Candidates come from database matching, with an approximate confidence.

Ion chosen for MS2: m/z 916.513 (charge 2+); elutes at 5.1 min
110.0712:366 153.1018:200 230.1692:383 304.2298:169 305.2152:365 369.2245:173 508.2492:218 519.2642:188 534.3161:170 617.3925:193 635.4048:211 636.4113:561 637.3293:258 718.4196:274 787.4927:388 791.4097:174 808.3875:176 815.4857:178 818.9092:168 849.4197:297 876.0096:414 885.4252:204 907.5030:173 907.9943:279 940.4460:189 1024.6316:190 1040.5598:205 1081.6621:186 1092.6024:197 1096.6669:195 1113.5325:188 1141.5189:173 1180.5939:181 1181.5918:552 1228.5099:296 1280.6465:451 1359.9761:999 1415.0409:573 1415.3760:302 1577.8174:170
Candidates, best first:
#1 (tmtpro)-QTNC(cam)PLYVTK(tmtpro)	0.45
Annotated peaks:
1024.6316 y6
534.3161 b2
808.3875 b4
1181.5918 b7
1280.6465 b8
907.5030 prec-H2O^2
907.9943 prec-NH3^2

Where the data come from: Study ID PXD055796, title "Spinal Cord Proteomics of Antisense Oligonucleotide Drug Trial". organism=Homo sapiens. Sample conditions: run type: fraction series; material: spinal cord tissue; extract: high-pH reversed-phase peptide fraction; fraction: 06. The proteins underwent trypsin digestion. Fragmentation: HCD; instrument: Orbitrap Astral.